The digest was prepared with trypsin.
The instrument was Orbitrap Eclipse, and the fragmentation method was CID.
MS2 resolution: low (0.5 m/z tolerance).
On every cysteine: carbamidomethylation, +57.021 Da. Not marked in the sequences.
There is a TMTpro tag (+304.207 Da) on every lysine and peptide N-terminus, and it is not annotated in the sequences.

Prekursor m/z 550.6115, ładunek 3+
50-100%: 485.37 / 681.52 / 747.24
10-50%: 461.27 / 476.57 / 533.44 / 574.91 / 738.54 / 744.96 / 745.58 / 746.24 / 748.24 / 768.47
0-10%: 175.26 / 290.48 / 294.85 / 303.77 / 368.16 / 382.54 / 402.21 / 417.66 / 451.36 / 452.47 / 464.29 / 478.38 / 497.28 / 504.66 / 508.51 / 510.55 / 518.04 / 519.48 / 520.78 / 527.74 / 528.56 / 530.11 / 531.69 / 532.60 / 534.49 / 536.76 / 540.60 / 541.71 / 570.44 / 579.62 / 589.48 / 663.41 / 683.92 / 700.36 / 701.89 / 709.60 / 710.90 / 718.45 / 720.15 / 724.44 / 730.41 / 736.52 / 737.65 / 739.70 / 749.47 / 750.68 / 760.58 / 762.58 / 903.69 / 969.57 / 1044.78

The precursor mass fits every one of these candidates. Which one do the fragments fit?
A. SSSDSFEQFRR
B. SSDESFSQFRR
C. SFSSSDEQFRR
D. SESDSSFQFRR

Pick A, SSSDSFEQFRR. Matched b and y fragment ions: 10 for A, 7 for B, 6 for C and 6 for D.

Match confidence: 99%
Fragment annotation: 175.26 (y1), 451.36 (a2), 461.27 (y3-NH3 or b2-H2O), 476.57 (y7-H2O²⁺), 478.38 (y3), 485.37 (y7²⁺), 663.41 (b4-H2O), 681.52 (b4), 718.45 (y5-NH3), 738.54 (b10²⁺), 768.47 (b5), 969.57 (y7), 1044.78 (b7)